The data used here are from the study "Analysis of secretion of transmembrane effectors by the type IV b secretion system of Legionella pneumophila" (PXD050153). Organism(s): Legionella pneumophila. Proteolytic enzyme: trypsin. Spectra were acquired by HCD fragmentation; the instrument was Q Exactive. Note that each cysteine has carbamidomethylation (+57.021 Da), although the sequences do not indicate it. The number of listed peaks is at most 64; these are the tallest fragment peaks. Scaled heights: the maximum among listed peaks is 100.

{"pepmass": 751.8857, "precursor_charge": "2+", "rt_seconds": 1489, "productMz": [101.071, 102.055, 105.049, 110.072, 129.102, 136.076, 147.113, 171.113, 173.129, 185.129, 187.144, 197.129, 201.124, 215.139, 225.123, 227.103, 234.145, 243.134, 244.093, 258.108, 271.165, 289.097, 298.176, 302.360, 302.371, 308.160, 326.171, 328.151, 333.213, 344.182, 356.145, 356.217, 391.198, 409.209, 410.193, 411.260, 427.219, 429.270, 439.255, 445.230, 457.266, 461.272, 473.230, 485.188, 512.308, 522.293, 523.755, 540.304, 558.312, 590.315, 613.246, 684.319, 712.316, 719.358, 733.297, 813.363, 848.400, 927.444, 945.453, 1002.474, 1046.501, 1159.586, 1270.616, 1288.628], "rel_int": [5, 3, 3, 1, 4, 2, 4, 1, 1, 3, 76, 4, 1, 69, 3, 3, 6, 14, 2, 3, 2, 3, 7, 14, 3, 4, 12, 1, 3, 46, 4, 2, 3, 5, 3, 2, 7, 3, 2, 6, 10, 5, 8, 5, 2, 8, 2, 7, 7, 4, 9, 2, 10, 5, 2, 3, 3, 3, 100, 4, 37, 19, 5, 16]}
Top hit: TLELTPEEEQVSK, probability 99%
Modifications: none
Error: +3.8 ppm
Residues the ladder does not order: T1-L2
Peak assignments:
147.11 → y1
234.15 → y2
333.21 → y3
461.27 → y4
590.32 → y5
719.36 → y6
848.40 → y7
945.45 → y8
473.23 → y8++
1046.50 → y9
523.76 → y9++
1159.59 → y10
1288.63 → y11
215.14 → b2
344.18 → b3
457.27 → b4
558.31 → b5
129.10 → y1-H2O
927.44 → y8-H2O
1270.62 → y11-H2O
197.13 → b2-H2O
326.17 → b3-H2O
439.26 → b4-H2O
540.30 → b5-H2O
187.14 → a2
429.27 → a4
225.12 → int(LE-H2O)
227.10 → int(PE)
243.13 → int(LE)
258.11 → int(EQ)
328.15 → int(TPE)
356.15 → int(PEE)
356.22 → int(LEL)
485.19 → int(PEEE)
613.25 → int(PEEEQ)
712.32 → int(PEEEQV)
101.07 → Q immonium
102.06 → E immonium